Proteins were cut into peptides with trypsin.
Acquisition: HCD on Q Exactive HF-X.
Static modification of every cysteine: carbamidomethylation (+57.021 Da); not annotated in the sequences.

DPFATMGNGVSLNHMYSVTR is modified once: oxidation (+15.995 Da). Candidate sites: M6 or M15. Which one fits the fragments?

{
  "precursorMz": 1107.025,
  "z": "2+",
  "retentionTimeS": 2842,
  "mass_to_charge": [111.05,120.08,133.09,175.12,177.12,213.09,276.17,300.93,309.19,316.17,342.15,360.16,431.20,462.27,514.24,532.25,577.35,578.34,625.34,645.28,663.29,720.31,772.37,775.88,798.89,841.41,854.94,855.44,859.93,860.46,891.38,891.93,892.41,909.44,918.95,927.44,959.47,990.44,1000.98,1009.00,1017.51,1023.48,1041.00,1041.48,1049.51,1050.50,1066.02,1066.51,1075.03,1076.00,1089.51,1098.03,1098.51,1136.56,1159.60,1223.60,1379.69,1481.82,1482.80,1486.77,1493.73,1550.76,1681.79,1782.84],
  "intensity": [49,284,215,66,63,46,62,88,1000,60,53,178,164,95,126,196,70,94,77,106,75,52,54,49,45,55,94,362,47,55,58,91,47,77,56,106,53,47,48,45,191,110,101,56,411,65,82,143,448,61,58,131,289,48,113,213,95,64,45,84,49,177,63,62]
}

y8 at 1023.48, y10 at 1223.60 and y14 at 1550.76: consistent with M15, not with M6. The peptide is DPFATMGNGVSLNHM(+15.99)YSVTR; the site is M15.

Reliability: almost certain
Peak identities: 120.08 [imm F]; 175.12 [y1]; 213.09 [b2]; 276.17 [y2]; 316.17 [internal-PFA]; 342.15 [b3-H2O]; 360.16 [b3]; 431.20 [b4]; 462.27 [y4]; 514.24 [b5-H2O]; 532.25 [b5]; 625.34 [y5]; 645.28 [b6-H2O]; 663.29 [b6]; 720.31 [b7]; 772.37 [y6]; 775.88 [y14++]; 841.41 [y15++]; 859.93 [y16-CH4SO++]; 891.38 [b9]; 891.93 [y16++]; 892.41 [y7-NH3]; 909.44 [y7]; 927.44 [y17++]; 990.44 [b10]; 1000.98 [y18++]; 1017.51 [y19-CH4SO++]; 1023.48 [y8]; 1041.00 [y19-NH3++]; 1049.51 [y19++]; 1075.03 [parent-CH4SO++]; 1098.03 [parent-H2O++]; 1098.51 [parent-NH3++]; 1136.56 [y9]; 1159.60 [y10-CH4SO]; 1223.60 [y10]; 1379.69 [y12]; 1486.77 [y14-CH4SO]; 1493.73 [y13]; 1550.76 [y14]; 1681.79 [y15]; 1782.84 [y16]